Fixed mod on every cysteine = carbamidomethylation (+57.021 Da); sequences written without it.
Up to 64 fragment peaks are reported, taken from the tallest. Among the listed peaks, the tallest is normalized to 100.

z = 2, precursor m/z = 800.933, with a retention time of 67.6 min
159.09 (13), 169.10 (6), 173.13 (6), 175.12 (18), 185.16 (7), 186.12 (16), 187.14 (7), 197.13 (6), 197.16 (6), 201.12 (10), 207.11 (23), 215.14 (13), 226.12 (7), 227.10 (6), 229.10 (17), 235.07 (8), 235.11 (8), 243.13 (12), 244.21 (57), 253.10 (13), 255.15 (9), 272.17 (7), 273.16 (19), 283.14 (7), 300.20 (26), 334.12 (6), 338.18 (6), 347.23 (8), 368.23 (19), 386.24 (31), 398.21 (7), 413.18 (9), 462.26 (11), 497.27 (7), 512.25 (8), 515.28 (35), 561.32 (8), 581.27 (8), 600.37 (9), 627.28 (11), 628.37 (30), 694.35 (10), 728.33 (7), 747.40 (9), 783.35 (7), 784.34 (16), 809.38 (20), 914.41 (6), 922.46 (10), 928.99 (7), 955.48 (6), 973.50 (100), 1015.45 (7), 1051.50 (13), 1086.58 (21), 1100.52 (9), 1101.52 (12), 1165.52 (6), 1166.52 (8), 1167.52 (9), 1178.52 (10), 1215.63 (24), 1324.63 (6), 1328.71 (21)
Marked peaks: y8 at 973.50; b5 at 515.28; b4 at 386.24; b6 at 628.37; y10 at 1215.63; y9 at 1086.58; y11 at 1328.71; b4-H2O at 368.23; b3 at 273.16; internal GK at 186.12; imm(W) at 159.09; internal LE-CO at 215.14; internal LE at 243.13; internal PEWVD at 627.28; y4 at 462.26; internal TV at 201.12; b3-H2O at 255.15; internal PEW at 413.18; a6 at 600.37; y6 at 747.40; y5 at 561.32; internal PEWV at 512.25; y3 at 347.23; b5-H2O at 497.27; internal PEWVDT at 728.33; internal PE at 227.10; internal TV-CO at 173.13; y8-H2O at 955.48
Peptide: SGKLEIPEWVDTVK, secure, 99%
Modifications: none
Elemental formula: C73H117N17O23
Theoretical neutral mass: 1599.8508 Da
Intensity explained: 54%
Backbone bonds with an ion: 8 of 13
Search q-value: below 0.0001
Residues whose order the peaks leave open: S1-K3, P7-E8, T12-K14

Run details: The sample was obtained from Entamoeba histolytica HM-1:IMSS. Digestion protease: trypsin. Recorded on Orbitrap Fusion Lumos.